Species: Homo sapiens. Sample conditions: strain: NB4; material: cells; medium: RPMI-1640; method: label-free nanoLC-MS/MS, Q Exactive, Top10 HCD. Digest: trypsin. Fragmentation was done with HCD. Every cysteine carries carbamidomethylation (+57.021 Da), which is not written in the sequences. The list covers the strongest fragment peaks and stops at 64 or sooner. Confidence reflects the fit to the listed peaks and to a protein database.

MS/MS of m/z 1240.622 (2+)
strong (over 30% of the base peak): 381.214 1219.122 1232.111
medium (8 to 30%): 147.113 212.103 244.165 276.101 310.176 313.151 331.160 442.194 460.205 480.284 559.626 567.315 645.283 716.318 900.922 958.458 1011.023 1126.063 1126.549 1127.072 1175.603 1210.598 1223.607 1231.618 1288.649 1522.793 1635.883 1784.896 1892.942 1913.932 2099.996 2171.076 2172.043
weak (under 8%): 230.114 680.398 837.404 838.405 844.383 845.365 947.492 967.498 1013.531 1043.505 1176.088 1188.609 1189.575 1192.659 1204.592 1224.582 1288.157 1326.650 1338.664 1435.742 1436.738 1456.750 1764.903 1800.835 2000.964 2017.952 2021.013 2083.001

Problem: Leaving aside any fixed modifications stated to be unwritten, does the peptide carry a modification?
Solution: Yes, the peptide carries carbamylation on the N-terminus.

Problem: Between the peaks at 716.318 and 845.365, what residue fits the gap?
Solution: The match is glutamate (E): gap 129.047, residue mass 129.043.

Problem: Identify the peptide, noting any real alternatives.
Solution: [Carbamyl]-SVTEQGAELSNEERNLLSVAYK
Confidence: confident

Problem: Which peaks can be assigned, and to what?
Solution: 147.113 y1, 212.103 b2-H2O, 230.114 b2, 310.176 y2, 313.151 b3-H2O, 331.160 b3, 381.214 y3, 442.194 b4-H2O, 460.205 b4, 480.284 y4, 567.315 y5, 645.283 b6, 680.398 y6, 716.318 b7, 844.383 b15 2+, 845.365 b8, 900.922 b16 2+, 958.458 b9, 1011.023 y18 2+, 1126.063 y20 2+, 1175.603 y21 2+, 1192.659 y10, 1231.618 prec-H2O 2+, 1232.111 prec-NH3 2+, 1435.742 y12, 1436.738 y12 isotope, 1522.793 y13, 1635.883 y14, 1764.903 y15, 1800.835 b16, 1892.942 y17, 1913.932 b17, 2000.964 b18, 2021.013 y18, 2083.001 b19-NH3, 2099.996 b19, 2171.076 b20

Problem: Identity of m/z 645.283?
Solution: The peak at m/z 645.283 is the ion b6, which here means the first 6 residues (SVTEQG), charge 1+.

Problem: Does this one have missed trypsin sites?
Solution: 1: after R14.

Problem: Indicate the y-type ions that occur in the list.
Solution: y1, y2, y3, y4, y5, y6, y10, y12, y13, y14, y15, y17, y18, y20 and y21.

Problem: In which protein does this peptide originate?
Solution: 14-3-3 protein zeta/delta (YWHAZ, P63104), residues 28 to 49.